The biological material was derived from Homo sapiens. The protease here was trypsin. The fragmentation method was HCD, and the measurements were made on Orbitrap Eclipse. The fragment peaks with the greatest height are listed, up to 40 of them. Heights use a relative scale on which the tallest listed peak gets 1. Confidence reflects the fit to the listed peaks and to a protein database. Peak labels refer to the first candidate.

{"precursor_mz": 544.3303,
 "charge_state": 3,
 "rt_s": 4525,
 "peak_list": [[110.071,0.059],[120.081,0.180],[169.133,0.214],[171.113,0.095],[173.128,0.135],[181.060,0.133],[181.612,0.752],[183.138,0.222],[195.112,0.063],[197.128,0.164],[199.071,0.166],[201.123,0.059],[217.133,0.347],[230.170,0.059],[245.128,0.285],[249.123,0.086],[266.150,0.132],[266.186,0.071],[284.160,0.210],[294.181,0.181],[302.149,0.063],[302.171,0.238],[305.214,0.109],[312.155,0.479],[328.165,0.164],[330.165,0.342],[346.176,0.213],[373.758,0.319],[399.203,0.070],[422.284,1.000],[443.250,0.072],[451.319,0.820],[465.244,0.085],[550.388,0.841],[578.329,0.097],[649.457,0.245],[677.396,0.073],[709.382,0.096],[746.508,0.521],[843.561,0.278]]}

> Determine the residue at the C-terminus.
It is lysine (K).

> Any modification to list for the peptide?
Yes, namely acetylation on the N-terminus and a TMTpro tag on K12.

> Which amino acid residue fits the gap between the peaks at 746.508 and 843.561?
The gap comes to 97.053. The residue that fits is proline (P), residue mass 97.053.

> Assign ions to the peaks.
mz,ion
120.081,imm. F
169.133,internal PV-CO
173.128,internal SI-CO
195.112,internal PP
197.128,internal PV
199.071,b2-H2O
201.123,internal SI
217.133,internal PF-CO
245.128,internal PF
249.123,internal FT
294.181,internal PPV
302.171,a3
305.214,whole tag
312.155,b3-H2O
328.165,internal PFT-H2O
330.165,b3
346.176,internal PFT
373.758,y4 2+
422.284,y5 2+
443.250,b4
451.319,y1
550.388,y2
649.457,y3
746.508,y4
843.561,y5

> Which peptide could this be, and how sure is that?
(ac)-SSILPFTPPVVK(tmtpro), 99%

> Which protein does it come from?
Mothers against decapentaplegic homolog 2 (SMAD2, Q15796), residues 2 to 13.

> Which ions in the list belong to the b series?
b3 and b4.